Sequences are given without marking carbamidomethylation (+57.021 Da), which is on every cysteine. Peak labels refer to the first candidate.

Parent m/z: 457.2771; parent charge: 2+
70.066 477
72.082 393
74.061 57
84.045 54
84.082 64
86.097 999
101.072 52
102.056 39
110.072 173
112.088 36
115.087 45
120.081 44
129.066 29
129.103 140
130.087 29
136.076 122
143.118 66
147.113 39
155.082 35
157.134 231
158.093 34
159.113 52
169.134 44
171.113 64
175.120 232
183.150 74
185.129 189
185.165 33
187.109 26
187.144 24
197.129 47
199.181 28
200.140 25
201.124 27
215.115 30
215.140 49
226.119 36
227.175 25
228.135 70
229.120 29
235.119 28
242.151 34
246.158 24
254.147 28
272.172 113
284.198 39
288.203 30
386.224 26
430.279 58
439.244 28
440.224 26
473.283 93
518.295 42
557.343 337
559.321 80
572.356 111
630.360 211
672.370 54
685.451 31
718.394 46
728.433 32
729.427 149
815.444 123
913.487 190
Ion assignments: 175.120 y1 +R, 246.158 y2 +A, 430.279 y4 +AI, 559.321 y5 +E, 630.360 y6 +A, 729.427 y7 +V, 185.129 b2 +AL, 284.198 b3 +V, 158.093 y1-NH3, 157.134 a2, 143.118 int. VA-CO, 171.113 int. VA, 72.082 imm(V), 84.045 imm(E-H2O), 86.097 imm(L/I), 102.056 imm(E), 112.088 imm(R-NH3)
Best match: ALVAEAIAR (99%)
Modifications: none; Formula: C40H72N12O12; Calculated monoisotopic mass: 912.5393 Da; Mass error: +0.4 ppm; Intensity explained: 47%; Cleavages seen: 6 of 8; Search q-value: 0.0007; Order taken from the database: A1-L2, A6-I7

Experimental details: The biological material was derived from Streptomyces rimosus subsp. rimosus. Recorded for this sample: material: cells. Digest: trypsin. Tandem mass spectra were obtained on Q Exactive HF. Peaks come from MaxQuant's processed lists, in which most multiply charged fragments are given as 1+.